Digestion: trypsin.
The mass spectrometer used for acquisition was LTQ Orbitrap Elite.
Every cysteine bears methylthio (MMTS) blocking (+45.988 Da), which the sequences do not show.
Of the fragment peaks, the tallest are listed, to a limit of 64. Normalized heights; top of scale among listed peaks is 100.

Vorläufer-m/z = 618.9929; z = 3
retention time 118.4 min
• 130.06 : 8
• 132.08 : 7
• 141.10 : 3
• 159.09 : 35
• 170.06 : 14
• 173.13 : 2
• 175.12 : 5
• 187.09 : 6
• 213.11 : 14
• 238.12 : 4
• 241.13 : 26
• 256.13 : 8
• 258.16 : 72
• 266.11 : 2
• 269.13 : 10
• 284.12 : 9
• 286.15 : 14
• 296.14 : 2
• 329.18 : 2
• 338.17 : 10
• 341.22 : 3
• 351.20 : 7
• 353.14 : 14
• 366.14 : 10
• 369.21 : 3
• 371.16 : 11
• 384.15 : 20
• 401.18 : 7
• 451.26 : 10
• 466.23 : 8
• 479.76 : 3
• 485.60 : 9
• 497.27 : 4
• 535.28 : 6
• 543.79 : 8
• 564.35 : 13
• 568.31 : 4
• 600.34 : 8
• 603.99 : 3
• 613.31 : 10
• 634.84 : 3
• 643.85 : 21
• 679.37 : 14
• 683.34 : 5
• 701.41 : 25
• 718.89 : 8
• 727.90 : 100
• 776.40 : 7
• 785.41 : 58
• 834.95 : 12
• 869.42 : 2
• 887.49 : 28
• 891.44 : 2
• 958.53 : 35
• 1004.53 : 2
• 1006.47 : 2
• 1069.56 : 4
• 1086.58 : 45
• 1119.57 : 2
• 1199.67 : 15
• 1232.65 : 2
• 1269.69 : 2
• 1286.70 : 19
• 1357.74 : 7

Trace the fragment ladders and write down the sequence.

The precursor sits at m/z 618.9929 with charge 3+, so the neutral mass is 1853.957 Da.

y series, read from the C-terminus, beginning at water plus a proton (19.018):
y1 175.12: +156.10 = R
y3 451.26: +276.14 = tentatively L/I + Y, order unknown
y4 564.35: +113.09 = L/I
y5 701.41: +137.06 = H
y6 887.49: +186.08 = W
y7 958.53: +71.04 = A
y8 1086.58: +128.05 = Q
y9 1199.67: +113.09 = L/I
y10 1286.70: +87.03 = S
y11 1357.74: +71.04 = A
Between the last y ion and the whole peptide (MH+): 497.22 = a gap of unknown composition

Take a proton (1.007) as the start and read the b series from the N-terminus:
b2 286.15: +285.14 = tentatively E + R, or V + W, order unknown
b3 401.18: +115.03 = D

The complement of y 1357.74 lies 97.05 from b 401.18: P

So far the sequence reads [gap 285.14]DPASLQAWHL[gap 276.14]R, with masses in place of the unread parts. Mass does not tell L from I, so L stands for either.

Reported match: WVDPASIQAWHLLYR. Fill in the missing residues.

WV weighs 285.148, for the gap of 285.14.
LY weighs 276.147, for the gap of 276.14.
Its calculated mass is 1853.958 Da, and the precursor gives 1853.957.

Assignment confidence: near certain, 99%
Fragment annotation: 175.12 y1, 451.26 y3, 564.35 y4, 701.41 y5, 351.20 y5 2+, 887.49 y6, 958.53 y7, 1086.58 y8, 543.79 y8 2+, 1199.67 y9, 600.34 y9 2+, 1286.70 y10, 643.85 y10 2+, 1357.74 y11, 679.37 y11 2+, 727.90 y12 2+, 485.60 y12 3+, 785.41 y13 2+, 834.95 y14 2+, 286.15 b2, 401.18 b3, 1069.56 y8-NH3, 535.28 y8-NH3 2+, 718.89 y12-H2O 2+, 776.40 y13-H2O 2+, 258.16 a2, 613.31 precursor-NH3 3+, 238.12 internal PAS-H2O, 256.13 internal PAS, 284.12 internal DPA, 329.18 internal SIQ, 369.21 internal PASI, 371.16 internal DPAS, 497.27 internal PASIQ, 568.31 internal PASIQA, 159.09 immonium W